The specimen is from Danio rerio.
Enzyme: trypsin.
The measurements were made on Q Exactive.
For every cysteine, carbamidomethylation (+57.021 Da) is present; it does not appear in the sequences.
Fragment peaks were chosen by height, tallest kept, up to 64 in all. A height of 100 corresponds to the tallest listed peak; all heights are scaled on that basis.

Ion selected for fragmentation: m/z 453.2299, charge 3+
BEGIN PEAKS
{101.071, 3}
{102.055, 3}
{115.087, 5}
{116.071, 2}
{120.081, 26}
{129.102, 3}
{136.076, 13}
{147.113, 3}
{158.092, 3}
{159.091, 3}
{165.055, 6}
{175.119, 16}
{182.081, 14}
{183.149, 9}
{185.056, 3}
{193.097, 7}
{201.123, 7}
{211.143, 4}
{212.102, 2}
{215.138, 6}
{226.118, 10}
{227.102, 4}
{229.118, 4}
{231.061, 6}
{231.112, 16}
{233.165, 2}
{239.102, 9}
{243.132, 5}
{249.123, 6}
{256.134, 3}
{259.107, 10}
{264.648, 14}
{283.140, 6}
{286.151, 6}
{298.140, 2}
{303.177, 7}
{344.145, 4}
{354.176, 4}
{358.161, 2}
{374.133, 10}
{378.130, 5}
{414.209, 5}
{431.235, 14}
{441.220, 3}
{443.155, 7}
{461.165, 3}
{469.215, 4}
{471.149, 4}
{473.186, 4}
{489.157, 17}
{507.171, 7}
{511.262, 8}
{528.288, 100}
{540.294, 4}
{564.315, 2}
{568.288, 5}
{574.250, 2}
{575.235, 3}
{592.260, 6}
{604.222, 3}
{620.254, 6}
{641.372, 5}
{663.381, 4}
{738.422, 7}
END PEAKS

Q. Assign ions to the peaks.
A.
mz,ion
528.288,y4
120.081,imm(F)
489.157,b4-H2O
175.119,y1
264.648,y4^2+
431.235,y3
226.118,internal PQ
374.133,b3-H2O
259.107,b2-H2O
183.149,internal LP-CO
511.262,y4-NH3
303.177,y2
507.171,b4
201.123,internal DL-CO
738.422,y6
231.061,internal DD
286.151,y2-NH3
620.254,b5
249.123,a2
592.260,a5
378.130,internal FDD
641.372,y5
414.209,y3-NH3
354.176,internal PQQ
344.145,internal DDL
211.143,internal LP
229.118,internal DL
158.092,y1-NH3
256.134,y4-NH3^2+
101.071,imm(Q)
102.055,a1
564.315,internal PLPQQ

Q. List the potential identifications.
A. EFDDLPLPQQR
P(correct): 0.99

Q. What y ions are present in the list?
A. y1, y2, y3, y4, y5 and y6.

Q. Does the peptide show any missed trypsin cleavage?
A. The peptide contains none.

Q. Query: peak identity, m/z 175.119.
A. Ion: y1. m/z: 175.119. Corresponds to the last residue (R), charge 1+.